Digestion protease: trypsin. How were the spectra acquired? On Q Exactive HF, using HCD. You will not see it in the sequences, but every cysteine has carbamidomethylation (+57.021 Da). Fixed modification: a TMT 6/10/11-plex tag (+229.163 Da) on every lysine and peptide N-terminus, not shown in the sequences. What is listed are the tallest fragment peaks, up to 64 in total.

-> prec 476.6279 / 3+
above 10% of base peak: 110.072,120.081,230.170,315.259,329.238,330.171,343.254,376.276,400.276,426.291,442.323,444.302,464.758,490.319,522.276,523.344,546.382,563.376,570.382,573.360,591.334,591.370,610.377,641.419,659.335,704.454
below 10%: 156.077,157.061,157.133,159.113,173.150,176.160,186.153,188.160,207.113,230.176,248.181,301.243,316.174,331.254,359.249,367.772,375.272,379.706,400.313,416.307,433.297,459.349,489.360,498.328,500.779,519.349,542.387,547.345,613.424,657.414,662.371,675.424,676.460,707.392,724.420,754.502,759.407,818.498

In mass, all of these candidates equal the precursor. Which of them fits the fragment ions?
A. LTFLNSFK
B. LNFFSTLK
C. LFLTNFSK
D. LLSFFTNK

Candidate A, LTFLNSFK. Series b and y, matched ions: 9 for A, 3 for B, 7 for C and 4 for D.

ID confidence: confident
Peak identities: 376.276 y1, 230.170 tag ion, 444.302 b2, 120.081 immonium F, 591.370 b3, 343.254 b1, 563.376 a3, 523.344 y2, 610.377 y3, 426.291 b2-H2O, 573.360 b3-H2O, 704.454 b4, 315.259 a1, 707.392 y4-NH3, 676.460 a4, 416.307 a2, 818.498 b5, 724.420 y4, 359.249 y1-NH3
Probably co-isolated: VLQALEGLK, charge 3, m/z 476.98; its peaks: 442.323 b2, 489.360 y2, 546.382 y3, 570.382 b3, 641.419 b4, 675.424 y4, 754.502 b5